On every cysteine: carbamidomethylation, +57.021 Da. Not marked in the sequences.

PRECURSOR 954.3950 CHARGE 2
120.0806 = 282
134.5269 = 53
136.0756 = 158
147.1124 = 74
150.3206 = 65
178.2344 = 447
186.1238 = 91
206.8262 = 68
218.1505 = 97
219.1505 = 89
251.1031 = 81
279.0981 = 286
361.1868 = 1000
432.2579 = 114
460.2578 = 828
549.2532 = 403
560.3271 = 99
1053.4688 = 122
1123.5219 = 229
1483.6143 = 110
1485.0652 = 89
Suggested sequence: YDFDDEAFNEISEDAK (prob. 90%)
Calculated monoisotopic mass: 1906.7745 Da; Precursor error: +0.5 ppm; Backbone bonds with an ion: 5 of 15; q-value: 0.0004; Neutral mass: 1906.775 Da; Order taken from the database: Y1-D2, F3-E6, A7-I11, S12-D14
Peak identities:
* 120.0806 = imm F
* 136.0756 = imm Y
* 147.1124 = y1
* 218.1505 = y2
* 251.1031 = a2
* 279.0981 = b2
* 549.2532 = y5
* 1123.5219 = y10

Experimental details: The study's record names Spodoptera frugiperda and Trichoplusia ni. The sample: strain: High Five; material: cells; extract: tryptic peptides, high pH reversed-phase prefractionated; method: MaxQuant Andromeda peak list, HCD FTMS. The digesting enzyme was trypsin. Fragment peaks have been charge-reduced to 1+ wherever their charge could be determined.